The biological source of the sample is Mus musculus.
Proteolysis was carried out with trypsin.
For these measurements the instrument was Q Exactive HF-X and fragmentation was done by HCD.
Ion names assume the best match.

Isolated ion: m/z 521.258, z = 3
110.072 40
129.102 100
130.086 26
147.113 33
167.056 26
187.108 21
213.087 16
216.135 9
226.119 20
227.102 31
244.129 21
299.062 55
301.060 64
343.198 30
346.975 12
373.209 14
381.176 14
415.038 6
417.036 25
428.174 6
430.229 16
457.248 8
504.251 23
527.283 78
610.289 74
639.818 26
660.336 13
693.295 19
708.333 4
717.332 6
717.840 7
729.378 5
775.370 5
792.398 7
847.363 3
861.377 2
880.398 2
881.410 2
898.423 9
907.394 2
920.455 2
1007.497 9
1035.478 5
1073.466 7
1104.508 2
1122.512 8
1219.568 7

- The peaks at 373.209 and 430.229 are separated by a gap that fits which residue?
  Subtraction gives 57.020, which matches the residue mass of glycine (G) (57.021).

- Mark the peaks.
  110.072 = immonium H; 129.102 = y1-H2O; 130.086 = y1-NH3; 147.113 = y1; 187.108 = y3(2+); 213.087 = int PD; 216.135 = a2; 226.119 = b2-H2O; 227.102 = b2-NH3; 244.129 = b2; 343.198 = b3; 373.209 = y3; 381.176 = int PGPE; 430.229 = y4; 504.251 = y9(2+); 527.283 = y5; 610.289 = y11(2+); 693.295 = int PDSQQH; 708.333 = b13(2+); 717.332 = y13(2+); 717.840 = y13(2+) iso1; 775.370 = y7-NH3; 792.398 = y7; 881.410 = b8-NH3; 898.423 = b8; 920.455 = y8; 1007.497 = y9; 1035.478 = b9; 1104.508 = y10-H2O; 1122.512 = y10; 1219.568 = y11

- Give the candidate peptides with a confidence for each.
  KDVPDSQQHPGPEK
Chance of being right: 99%

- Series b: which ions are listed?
  b2, b3, b8, b9 and b13.

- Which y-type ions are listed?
  y1, y3, y4, y5, y7, y8, y9, y10, y11 and y13.

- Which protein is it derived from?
  Bromodomain-containing protein 4 (Brd4, Q9ESU6), residues 334 to 347.

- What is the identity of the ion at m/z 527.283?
  The ion y5 gives the peak at m/z 527.283; it corresponds to the last 5 residues (PGPEK), charge 1+.